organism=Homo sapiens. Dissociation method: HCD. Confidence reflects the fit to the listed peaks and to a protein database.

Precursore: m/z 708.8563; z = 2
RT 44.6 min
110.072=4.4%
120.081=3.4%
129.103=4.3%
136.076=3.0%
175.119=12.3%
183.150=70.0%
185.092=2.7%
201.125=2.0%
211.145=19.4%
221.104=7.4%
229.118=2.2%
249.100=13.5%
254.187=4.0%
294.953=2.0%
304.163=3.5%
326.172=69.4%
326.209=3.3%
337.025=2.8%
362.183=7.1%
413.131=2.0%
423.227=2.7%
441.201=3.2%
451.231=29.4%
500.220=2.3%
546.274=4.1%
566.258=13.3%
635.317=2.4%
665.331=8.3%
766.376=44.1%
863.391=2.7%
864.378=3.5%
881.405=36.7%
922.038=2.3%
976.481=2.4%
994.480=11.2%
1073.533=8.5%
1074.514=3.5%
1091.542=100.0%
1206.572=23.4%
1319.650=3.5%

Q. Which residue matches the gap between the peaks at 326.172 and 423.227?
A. The gap amounts to 97.055; the matching residue is proline (P) at residue mass 97.053.

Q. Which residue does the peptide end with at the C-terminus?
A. Arginine (R).

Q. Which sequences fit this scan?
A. PLDPIDTVDFER [0.99]

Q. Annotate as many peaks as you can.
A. 1091.542 (y9+); 183.150 (a2+); 326.172 (b3+); 766.376 (y6+); 881.405 (y7+); 451.231 (y3+); 1206.572 (y10+); 211.145 (b2+); 566.258 (y4+); 175.119 (y1+); 994.480 (y8+); 1073.533 (y9-H2O+); 665.331 (y5+); 546.274 (y9++); 1074.514 (y9-NH3+); 304.163 (y2+); 1319.650 (y11+); 864.378 (y7-NH3+); 120.081 (immonium F); 441.201 (y7++); 423.227 (b4+); 863.391 (y7-H2O+); 976.481 (y8-H2O+); 229.118 (int(LD)); 201.125 (int(TV))

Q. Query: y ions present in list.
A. y1, y2, y3, y4, y5, y6, y7, y8, y9, y10 and y11.